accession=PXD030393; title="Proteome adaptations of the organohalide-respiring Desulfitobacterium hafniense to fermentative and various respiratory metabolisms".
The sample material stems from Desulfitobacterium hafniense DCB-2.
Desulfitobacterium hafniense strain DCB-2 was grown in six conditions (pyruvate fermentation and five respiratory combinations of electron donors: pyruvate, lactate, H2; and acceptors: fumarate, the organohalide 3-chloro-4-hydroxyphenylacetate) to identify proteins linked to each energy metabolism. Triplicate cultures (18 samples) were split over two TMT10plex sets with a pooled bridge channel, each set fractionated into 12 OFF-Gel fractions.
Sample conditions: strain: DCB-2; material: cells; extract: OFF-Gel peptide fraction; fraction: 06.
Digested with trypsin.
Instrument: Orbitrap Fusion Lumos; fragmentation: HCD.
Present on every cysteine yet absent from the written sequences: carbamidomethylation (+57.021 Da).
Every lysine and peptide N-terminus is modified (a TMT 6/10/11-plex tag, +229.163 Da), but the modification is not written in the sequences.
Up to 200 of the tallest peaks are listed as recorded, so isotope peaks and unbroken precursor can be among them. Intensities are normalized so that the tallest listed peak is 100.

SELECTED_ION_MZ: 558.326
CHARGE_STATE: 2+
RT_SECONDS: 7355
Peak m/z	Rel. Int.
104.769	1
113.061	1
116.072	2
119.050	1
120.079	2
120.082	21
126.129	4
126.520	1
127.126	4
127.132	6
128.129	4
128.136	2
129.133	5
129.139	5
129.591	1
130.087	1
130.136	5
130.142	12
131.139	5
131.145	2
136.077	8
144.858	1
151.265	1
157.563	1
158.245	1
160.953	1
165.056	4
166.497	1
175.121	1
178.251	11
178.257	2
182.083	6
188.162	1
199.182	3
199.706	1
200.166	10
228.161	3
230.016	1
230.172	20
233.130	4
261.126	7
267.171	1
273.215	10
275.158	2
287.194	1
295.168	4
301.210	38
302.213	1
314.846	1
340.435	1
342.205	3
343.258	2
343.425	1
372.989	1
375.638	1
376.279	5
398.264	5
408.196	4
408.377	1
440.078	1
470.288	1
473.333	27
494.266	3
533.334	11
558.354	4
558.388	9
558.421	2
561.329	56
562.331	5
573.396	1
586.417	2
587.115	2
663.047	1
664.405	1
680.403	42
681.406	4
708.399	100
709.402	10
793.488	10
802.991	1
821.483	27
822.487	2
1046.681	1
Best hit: APYFLIY (prob. 0.98)
PTMs: only the fixed ones
Calculated monoisotopic mass: 1114.6266 Da
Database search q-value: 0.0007
Source protein: Dinitrogenase iron-molybdenum cofactor biosynthesis protein (Dhaf_1982, B8FRA7)
Location: 23-29
Protein's organism: Desulfitobacterium hafniense
Peptide ends: one end was not made by the enzyme
Residues the ladder does not order: none
Matched peaks: 120.082 immonium F | 126.129 reporter | 127.126 reporter | 127.132 reporter | 128.129 reporter | 128.136 reporter | 129.133 reporter | 129.139 reporter | 130.136 reporter | 130.142 reporter | 131.139 reporter | 131.145 reporter | 136.077 immonium Y | 182.083 y1 | 230.172 tag ion | 233.130 internal-PY-CO | 261.126 internal-PY | 273.215 a1 | 295.168 y2 | 301.210 b1 | 302.213 b1 isotope | 398.264 b2 | 408.196 internal-PYF | 533.334 a3 | 561.329 b3 | 562.331 b3 isotope | 680.403 a4 | 681.406 a4 isotope | 708.399 b4 | 709.402 b4 isotope | 793.488 a5 | 821.483 b5 | 822.487 b5 isotope